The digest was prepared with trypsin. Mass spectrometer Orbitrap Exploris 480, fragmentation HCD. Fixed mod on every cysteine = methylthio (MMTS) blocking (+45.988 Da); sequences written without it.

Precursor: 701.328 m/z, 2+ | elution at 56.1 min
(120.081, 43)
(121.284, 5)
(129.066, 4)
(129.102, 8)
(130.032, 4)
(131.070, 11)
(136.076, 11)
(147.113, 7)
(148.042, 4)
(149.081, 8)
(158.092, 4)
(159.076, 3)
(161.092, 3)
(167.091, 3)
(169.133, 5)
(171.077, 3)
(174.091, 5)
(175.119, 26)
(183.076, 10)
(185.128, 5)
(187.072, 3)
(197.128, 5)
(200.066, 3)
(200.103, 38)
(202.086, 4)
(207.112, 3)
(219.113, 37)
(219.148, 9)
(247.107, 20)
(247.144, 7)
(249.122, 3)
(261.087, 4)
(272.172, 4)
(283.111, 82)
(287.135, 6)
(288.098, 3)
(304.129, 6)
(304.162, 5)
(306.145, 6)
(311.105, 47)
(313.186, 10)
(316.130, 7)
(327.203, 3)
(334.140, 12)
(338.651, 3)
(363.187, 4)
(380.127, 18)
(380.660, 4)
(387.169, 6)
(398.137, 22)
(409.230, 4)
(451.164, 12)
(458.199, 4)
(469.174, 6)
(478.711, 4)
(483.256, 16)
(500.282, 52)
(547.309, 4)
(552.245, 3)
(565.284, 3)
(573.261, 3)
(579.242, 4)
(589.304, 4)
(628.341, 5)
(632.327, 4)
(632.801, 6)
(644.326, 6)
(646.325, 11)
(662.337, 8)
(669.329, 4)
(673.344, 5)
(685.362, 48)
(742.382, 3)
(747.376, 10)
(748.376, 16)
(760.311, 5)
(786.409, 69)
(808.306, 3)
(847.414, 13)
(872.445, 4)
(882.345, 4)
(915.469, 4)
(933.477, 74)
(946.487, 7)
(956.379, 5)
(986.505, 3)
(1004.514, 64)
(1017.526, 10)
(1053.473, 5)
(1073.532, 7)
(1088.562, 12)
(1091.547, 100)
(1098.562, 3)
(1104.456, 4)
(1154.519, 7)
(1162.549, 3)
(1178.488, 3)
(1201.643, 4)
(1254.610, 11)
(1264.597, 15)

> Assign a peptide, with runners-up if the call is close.
M(ox)YSAFTGQPVER (confidence 99%)

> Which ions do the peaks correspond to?
1091.547 [y10] | 283.111 [a2] | 933.477 [y8] | 786.409 [y7] | 1004.514 [y9] | 500.282 [y4] | 685.362 [y6] | 311.105 [b2] | 120.081 [F immonium] | 219.113 [int(AF)] | 175.119 [y1] | 398.137 [b3] | 247.107 [b2-CH4SO] | 380.127 [b3-H2O] | 483.256 [y4-NH3] | 334.140 [b3-CH4SO] | 451.164 [b4-H2O] | 136.076 [Y immonium] | 1254.610 [y11] | 1073.532 [y10-H2O] | 469.174 [b4] | 306.145 [int(SAF)] | 287.135 [y2-NH3] | 197.128 [int(PV)] | 304.162 [y2] | 628.341 [y5] | 169.133 [int(PV-CO)] | 915.469 [y8-H2O] | 158.092 [y1-NH3] | 669.329 [precursor-CH4SO++] | 159.076 [int(SA)] | 986.505 [y9-H2O] | 552.245 [b5-CH4SO] | 249.122 [int(FT)]